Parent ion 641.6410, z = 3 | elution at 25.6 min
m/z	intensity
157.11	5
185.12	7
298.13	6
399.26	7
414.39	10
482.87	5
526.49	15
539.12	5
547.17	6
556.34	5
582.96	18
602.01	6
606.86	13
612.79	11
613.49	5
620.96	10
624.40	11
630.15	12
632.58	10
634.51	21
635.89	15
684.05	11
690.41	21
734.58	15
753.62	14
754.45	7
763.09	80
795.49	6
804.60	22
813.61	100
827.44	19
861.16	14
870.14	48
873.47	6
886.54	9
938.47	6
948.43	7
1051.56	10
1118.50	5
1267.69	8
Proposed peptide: SPLTGTVTDSHHGGWSGAR
Confidence: 0.99
Elemental formula: C81H123N27O28
Calculated monoisotopic mass: 1921.9031 Da
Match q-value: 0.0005
Precursor neutral mass: 1921.901 Da
Residues the ladder does not order: T8-D9, G13-R19
What each peak is: y16²⁺ 813.61; y15²⁺ 763.09; y17²⁺ 870.14; y16-H2O²⁺ 804.60; y12²⁺ 634.51; y7 690.41; y8 827.44; y10²⁺ 526.49; precursor-H2O³⁺ 635.89; y14²⁺ 734.58; y17-H2O²⁺ 861.16; y18-H2O³⁺ 606.86; y13²⁺ 684.05; y18³⁺ 612.79; y8²⁺ 414.39; y10 1051.56; y12 1267.69; b4 399.26; b2 185.12; b3 298.13; y9²⁺ 482.87

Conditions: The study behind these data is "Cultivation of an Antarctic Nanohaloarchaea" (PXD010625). Recorded for this sample: run type: fraction series; organism: Candidatus Nanohaloarchaeum antarcticus with Halorubrum lacusprofundi (enrichment co-culture); material: cells (whole cell protein extract); extract: SDS-PAGE gel slice, in-gel trypsin digest; fraction: gel slice 175-315 kDa. Peptides were generated by digestion with trypsin. The instrument was Orbitrap Fusion Lumos. The fragment scans are low resolution (about ±0.5 m/z).